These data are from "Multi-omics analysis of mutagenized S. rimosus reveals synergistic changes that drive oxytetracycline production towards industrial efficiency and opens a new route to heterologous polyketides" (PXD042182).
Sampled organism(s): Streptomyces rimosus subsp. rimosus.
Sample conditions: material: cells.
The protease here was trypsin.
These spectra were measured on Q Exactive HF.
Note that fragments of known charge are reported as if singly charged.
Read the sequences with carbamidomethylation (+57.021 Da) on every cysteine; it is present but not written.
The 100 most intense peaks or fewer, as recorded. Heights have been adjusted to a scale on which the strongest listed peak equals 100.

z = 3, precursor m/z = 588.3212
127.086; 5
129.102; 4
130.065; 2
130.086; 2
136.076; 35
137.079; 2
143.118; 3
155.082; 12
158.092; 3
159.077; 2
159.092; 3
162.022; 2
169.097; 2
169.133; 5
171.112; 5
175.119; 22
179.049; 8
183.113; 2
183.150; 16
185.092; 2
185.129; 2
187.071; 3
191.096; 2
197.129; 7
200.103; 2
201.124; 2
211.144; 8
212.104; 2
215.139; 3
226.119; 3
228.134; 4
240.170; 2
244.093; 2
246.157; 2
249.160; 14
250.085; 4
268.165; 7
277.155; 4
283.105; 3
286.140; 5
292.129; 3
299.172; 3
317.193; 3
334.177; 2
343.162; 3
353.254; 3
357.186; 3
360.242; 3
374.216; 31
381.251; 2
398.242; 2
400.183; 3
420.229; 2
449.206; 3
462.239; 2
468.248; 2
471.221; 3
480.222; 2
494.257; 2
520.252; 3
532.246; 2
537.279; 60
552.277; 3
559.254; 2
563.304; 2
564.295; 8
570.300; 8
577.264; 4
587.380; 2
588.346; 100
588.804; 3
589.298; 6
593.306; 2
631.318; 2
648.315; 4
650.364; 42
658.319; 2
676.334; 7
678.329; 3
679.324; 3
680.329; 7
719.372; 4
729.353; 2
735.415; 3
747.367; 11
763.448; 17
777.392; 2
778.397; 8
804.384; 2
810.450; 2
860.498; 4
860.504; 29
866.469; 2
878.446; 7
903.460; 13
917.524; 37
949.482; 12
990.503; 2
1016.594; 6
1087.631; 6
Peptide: YLGDGAVAVGPLLYGAAR
Posterior probability: 99%
Modified residues: none | Molecular formula: C81H127N21O23 | Precursor error: +0.2 ppm | Bond coverage: 15 of 17 | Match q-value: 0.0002 | Precursor neutral mass: 1761.942 Da
Ions assigned: y5 = 537.279; y6 = 650.364; y9 = 917.524; imm. Y = 136.076; y4 = 374.216; y1 = 175.119; y7 = 763.448; PL-CO internal = 183.150; a2 = 249.160; b10 = 903.460; GP internal = 155.082; b8 = 747.367; PL internal = 211.144; b7 = 676.334; GPL internal = 268.165; y11 = 1087.631; y10 = 1016.594; LG internal = 171.112; GP-CO internal = 127.086; LGD internal = 286.140; GAV internal = 228.134; a8 = 719.372; y8 = 860.498; b2 = 277.155; b6 = 577.264; YGA internal = 292.129; LGDG internal = 343.162; LG-CO internal = 143.118; y1-NH3 = 158.092; y3 = 317.193; GAVA internal = 299.172; y4-NH3 = 357.186; b4 = 449.206; y5-NH3 = 520.252; b8-H2O = 729.353; y2 = 246.157; b7-H2O = 658.319; b6-H2O = 559.254; GAA internal = 200.103; GPLL internal = 381.251; imm. Y M+1 = 137.079; DGA internal = 244.093; b3 = 334.177